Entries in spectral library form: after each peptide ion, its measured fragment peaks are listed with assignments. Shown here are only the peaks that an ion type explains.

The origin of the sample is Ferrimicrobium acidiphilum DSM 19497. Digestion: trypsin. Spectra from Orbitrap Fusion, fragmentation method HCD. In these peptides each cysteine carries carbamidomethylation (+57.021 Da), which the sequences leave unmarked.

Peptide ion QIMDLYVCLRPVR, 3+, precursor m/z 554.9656
175.119 | 5 = y1
186.124 | 2 = y3^2+
197.128 | 14 = internal PV
214.154 | 18 = a2
224.139 | 7 = b2-H2O
225.122 | 3 = b2-NH3
242.148 | 4 = b2
247.074 | 8 = internal MD
356.166 | 4 = b3-NH3
360.162 | 3 = internal IMD
371.243 | 3 = y3
400.730 | 5 = y6^2+
450.266 | 17 = y7^2+
470.208 | 4 = b4-H2O
471.191 | 12 = b4-NH3
531.798 | 47 = y8^2+
548.963 | 95 = p-H2O^3+
588.340 | 47 = y9^2+
636.846 | 3 = y10-H2O^2+
637.349 | 3 = y10-H2O^2+ isotope
645.854 | 65 = y10^2+
711.374 | 100 = y11^2+
767.916 | 7 = y12^2+
768.418 | 7 = y12^2+ isotope
783.430 | 6 = y6-NH3
882.502 | 4 = y7-NH3
Certainty: 0.99

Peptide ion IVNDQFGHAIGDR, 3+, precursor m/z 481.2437
175.119 | 13 = y1
185.165 | 63 = a2
213.160 | 14 = b2
347.169 | 18 = y3
358.137 | 16 = internal NDQ
460.254 | 16 = y4
491.747 | 16 = b9^2+
492.241 | 19 = y9-NH3^2+
500.753 | 12 = y9^2+
531.292 | 24 = y5
558.265 | 22 = y10^2+
558.770 | 23 = y10^2+ isotope
606.284 | 9 = y11-H2O^2+
606.778 | 27 = y11-NH3^2+
615.289 | 100 = y11^2+
656.312 | 14 = y12-NH3^2+
664.823 | 38 = y12^2+
665.325 | 39 = y12^2+ isotope
668.351 | 12 = y6
725.373 | 45 = y7
872.440 | 35 = y8
1000.500 | 8 = y9
Certainty: 0.99

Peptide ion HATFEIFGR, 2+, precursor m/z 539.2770
110.071 | 43 = immonium H
175.119 | 5 = y1
181.108 | 29 = a2
209.103 | 69 = b2
310.151 | 5 = b3
362.184 | 3 = y3-NH3
379.208 | 3 = y3
492.293 | 11 = y4
530.273 | 33 = p-H2O^2+
586.263 | 4 = b5
621.338 | 8 = y5
768.404 | 24 = y6
851.441 | 15 = y7-H2O
869.452 | 100 = y7
922.476 | 7 = y8-H2O
940.488 | 71 = y8
Certainty: 0.99

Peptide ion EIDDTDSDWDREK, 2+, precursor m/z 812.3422
215.139 | 47 = a2
225.123 | 8 = b2-H2O
231.063 | 5 = internal DD
243.134 | 7 = b2
332.109 | 4 = internal DDT
340.150 | 10 = b3-H2O
432.256 | 20 = y3
447.138 | 4 = internal DDTD
455.177 | 8 = b4-H2O
468.215 | 5 = y7^2+
473.187 | 5 = b4
547.287 | 10 = y4
556.226 | 13 = b5-H2O
574.239 | 4 = b5
576.253 | 22 = y9^2+
633.766 | 21 = y10^2+
671.255 | 4 = b6-H2O
691.279 | 43 = y11^2+
733.364 | 35 = y5
747.823 | 15 = y12^2+
803.338 | 100 = p-H2O^2+
848.388 | 13 = y6
935.423 | 51 = y7
1050.450 | 41 = y8
1133.477 | 5 = y9-H2O
1151.496 | 32 = y9
1248.508 | 4 = y10-H2O
1266.521 | 19 = y10
1364.533 | 8 = y11-NH3
1381.550 | 63 = y11
1459.550 | 4 = b12-H2O
1477.575 | 7 = b12
Certainty: 0.99

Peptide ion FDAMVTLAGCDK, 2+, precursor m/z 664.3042
120.080 | 20 = immonium F
175.089 | 3 = internal AM-CO
203.085 | 6 = internal AM
235.107 | 15 = a2
262.140 | 3 = y2
263.103 | 43 = b2
318.112 | 7 = internal DAM
334.140 | 64 = b3
417.181 | 5 = internal DAMV
422.170 | 7 = y3
437.186 | 5 = a4
465.181 | 10 = b4
479.193 | 30 = y4
550.229 | 39 = y5
746.353 | 3 = y7-H2O
764.361 | 100 = y7
845.414 | 3 = y8-H2O
863.429 | 72 = y8
994.470 | 32 = y9
1065.506 | 31 = y10
1180.531 | 14 = y11
Certainty: 0.99

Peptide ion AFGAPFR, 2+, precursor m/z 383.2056
120.081 | 43 = immonium F
175.119 | 7 = y1
191.118 | 47 = a2
205.097 | 5 = internal FG
217.134 | 2 = internal PF-CO
219.113 | 10 = b2
245.129 | 2 = internal PF
276.134 | 12 = b3
305.161 | 1 = y2-NH3
347.686 | 2 = y6^2+
402.214 | 13 = y3-NH3
419.240 | 23 = y3
490.277 | 7 = y4
530.272 | 2 = y5-NH3
547.298 | 100 = y5
694.365 | 5 = y6
Certainty: 0.99